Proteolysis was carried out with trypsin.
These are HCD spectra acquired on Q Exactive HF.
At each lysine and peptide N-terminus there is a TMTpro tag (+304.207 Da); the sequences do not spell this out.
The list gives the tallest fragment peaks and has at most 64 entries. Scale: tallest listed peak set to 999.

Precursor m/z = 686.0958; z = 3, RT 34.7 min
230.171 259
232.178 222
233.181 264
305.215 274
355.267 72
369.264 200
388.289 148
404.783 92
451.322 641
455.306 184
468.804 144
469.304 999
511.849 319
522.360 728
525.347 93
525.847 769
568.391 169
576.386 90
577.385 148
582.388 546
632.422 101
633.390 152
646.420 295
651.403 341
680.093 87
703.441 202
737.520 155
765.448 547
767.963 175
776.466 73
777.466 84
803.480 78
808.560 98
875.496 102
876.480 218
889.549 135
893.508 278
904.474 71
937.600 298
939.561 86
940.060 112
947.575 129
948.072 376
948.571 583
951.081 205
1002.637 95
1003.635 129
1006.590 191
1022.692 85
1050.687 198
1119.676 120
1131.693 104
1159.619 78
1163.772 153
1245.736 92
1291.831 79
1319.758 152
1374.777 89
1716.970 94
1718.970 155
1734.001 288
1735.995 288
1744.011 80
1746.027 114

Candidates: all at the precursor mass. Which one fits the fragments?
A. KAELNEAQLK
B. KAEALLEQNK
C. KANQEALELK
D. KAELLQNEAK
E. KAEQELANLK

Option D: KAELLQNEAK. Matched fragment ions of the b and y series: 13 for A, 10 for B, 7 for C, 23 for D and 10 for E.

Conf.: near certain, 99%
Fragment annotation:
451.322  y1+
522.360  y2+
651.403  y3+
765.448  y4+
893.508  y5+
1006.590  y6+
1119.676  y7+
1319.758  y9+
737.520  b1+
369.264  b1++
808.560  b2+
404.783  b2++
937.600  b3+
469.304  b3++
1050.687  b4+
525.847  b4++
1163.772  b5+
582.388  b5++
1291.831  b6+
646.420  b6++
703.441  b7++
767.963  b8++
803.480  b9++
633.390  y3-H2O+
875.496  y5-H2O+
876.480  y5-NH3+
1022.692  a4+
680.093  parent-H2O+++
305.215  tag ion